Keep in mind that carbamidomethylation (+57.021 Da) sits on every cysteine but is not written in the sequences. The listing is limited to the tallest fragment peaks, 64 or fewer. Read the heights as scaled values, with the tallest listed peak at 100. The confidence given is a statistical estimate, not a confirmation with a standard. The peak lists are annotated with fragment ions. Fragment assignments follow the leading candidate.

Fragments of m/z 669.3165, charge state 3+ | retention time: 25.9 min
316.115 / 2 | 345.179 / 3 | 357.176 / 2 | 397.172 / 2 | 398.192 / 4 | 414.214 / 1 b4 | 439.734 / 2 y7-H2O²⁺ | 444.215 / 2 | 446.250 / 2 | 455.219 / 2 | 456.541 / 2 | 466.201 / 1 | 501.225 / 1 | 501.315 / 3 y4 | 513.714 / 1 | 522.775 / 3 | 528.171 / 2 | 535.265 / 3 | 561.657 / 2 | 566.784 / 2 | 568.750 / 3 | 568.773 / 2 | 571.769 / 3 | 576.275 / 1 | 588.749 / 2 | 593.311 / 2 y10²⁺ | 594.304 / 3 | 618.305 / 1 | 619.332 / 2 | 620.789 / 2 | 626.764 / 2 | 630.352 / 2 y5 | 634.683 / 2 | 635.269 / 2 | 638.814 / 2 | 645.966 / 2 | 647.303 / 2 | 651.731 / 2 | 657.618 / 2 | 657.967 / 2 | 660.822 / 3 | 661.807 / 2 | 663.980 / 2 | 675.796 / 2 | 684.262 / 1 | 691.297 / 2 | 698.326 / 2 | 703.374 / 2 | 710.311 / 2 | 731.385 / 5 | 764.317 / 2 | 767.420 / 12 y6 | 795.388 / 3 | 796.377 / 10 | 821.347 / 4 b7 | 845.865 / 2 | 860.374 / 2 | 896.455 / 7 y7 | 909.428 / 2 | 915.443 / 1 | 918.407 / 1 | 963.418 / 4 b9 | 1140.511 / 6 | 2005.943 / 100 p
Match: ARGEEYDAAFEHENVIR (90%)
Modifications: none
Elemental formula: C86H128N26O30
Monoisotopic mass: 2004.9290 Da
Precursor error: -0.6 ppm
Share of listed intensity explained: 52%
Cleavages seen: 7 of 16
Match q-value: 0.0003
Taxon: Brucella abortus
Observed mass: 2004.928 Da
Residues the ladder does not order: A1-E4, E5-D7, N14-R17

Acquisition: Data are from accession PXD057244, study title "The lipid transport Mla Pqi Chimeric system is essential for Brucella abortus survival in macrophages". The biological material was derived from Brucella abortus. Sample conditions: material: cell lysate; extract: Strep-tag affinity pull-down of MpcA (MagStrep XT beads). The digesting enzyme was trypsin. Acquired on timsTOF Pro.